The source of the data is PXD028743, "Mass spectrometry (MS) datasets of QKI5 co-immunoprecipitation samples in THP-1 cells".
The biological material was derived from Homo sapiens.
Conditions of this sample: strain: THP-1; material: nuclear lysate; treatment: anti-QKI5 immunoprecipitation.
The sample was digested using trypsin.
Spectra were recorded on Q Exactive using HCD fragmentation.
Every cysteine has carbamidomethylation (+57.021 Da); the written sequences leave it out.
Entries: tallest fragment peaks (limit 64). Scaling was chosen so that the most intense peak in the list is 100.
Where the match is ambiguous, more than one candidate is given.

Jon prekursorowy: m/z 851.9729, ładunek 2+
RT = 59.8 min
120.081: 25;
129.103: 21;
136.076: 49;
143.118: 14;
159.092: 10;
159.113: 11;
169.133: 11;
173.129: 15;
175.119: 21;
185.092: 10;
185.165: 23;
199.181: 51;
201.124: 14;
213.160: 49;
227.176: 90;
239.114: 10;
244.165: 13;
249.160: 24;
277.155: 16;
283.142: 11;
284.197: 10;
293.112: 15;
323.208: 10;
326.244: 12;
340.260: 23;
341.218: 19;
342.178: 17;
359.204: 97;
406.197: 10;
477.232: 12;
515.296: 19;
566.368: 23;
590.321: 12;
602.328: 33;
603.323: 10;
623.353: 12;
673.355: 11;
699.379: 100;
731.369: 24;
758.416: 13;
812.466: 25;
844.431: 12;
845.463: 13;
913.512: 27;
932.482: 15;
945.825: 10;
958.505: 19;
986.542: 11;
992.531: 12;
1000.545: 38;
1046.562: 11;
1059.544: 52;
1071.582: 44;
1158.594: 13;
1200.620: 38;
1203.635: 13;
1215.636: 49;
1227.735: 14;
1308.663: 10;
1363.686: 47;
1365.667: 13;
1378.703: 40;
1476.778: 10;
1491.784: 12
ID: LLIYGASILEDGVPSR
Estimated probability: 0.90
Runners-up: none
PTMs: none; Share of listed intensity explained: 30%; Cleavages seen: 6 of 15; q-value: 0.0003; Observed mass: 1701.931 Da; Order not shown by the fragments: G5-D11, G12-V13, P14-S15
Explained peaks:
359.204  y3
227.176  b2
199.181  a2
136.076  Imm-Y
1363.686  y13
1200.620  y12
340.260  b3
175.119  y1
515.296  y5
342.178  y3-NH3
1476.778  y14